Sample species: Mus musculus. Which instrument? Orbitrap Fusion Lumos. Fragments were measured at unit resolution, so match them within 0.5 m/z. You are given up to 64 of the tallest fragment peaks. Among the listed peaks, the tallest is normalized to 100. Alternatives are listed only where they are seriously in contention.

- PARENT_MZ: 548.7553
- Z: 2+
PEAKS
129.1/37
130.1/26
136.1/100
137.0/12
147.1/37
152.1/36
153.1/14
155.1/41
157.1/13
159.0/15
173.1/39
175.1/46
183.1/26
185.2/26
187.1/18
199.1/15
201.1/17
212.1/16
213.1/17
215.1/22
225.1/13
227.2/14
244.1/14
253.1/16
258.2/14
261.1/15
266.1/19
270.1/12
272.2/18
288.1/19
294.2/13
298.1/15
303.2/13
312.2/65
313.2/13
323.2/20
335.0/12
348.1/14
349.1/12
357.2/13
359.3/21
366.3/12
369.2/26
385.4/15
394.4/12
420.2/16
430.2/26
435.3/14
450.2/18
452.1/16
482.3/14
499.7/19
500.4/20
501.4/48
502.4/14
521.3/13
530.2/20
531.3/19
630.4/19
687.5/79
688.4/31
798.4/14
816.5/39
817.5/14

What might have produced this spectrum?
S(ph)LEGEAAALR
Match confidence: 99%
Not ruled out: none in contention

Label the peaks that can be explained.
175.1 (y1), 288.1 (y2), 359.3 (y3), 430.2 (y4), 501.4 (y5), 630.4 (y6), 687.5 (y7), 816.5 (y8), 183.1 (b2-H3PO4), 312.2 (b3-H3PO4), 369.2 (b4-H3PO4), 253.1 (a2), 502.4 (y5 isotope), 688.4 (y7 isotope), 817.5 (y8 isotope)

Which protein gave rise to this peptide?
Neurofilament heavy polypeptide (Nefh, P19246), residues 122 to 131.

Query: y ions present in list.
y1, y2, y3, y4, y5, y6, y7 and y8.

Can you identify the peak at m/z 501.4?
m/z 501.4: y5, the last 5 residues (AAALR), charge 1+.